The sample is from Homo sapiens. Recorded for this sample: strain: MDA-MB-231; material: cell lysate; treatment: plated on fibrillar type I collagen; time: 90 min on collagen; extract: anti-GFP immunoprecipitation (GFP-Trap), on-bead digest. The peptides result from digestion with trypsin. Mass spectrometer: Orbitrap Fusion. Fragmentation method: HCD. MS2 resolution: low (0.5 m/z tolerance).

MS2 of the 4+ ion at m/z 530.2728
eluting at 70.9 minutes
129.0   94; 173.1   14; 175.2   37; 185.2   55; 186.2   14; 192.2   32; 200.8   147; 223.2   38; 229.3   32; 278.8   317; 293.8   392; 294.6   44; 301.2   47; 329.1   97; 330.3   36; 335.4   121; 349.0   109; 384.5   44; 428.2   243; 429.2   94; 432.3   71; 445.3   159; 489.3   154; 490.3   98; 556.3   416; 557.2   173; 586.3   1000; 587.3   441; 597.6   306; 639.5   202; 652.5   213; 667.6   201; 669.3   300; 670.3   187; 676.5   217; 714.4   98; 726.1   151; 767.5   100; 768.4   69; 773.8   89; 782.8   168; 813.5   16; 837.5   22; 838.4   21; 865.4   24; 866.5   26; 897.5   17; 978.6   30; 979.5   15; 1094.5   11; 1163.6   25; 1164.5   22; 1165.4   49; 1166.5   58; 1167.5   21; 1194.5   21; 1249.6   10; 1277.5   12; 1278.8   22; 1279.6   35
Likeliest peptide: AGKLDAFIYDAAVLNYM[+15.9949]AR (90%)
Modifications: oxidation on M17
Calculated mass: 2117.0616 Da
Precursor mass error: +0.3 ppm
Share of listed intensity explained: 16%
Protein: Glutamate receptor ionotropic, NMDA 2D (GRIN2D, O15399)
Order not shown by the fragments: A1-G2, K3-Y9, A12-N15, Y16-A18
Fragment ions: 556.3 (y4); 278.8 (b6 2+ or y4 2+); 557.2 (y4 iso1); 129.0 (b2); 1165.4 (b11); 175.2 (y1); 865.4 (y7-NH3); 979.5 (b9); 1094.5 (b10)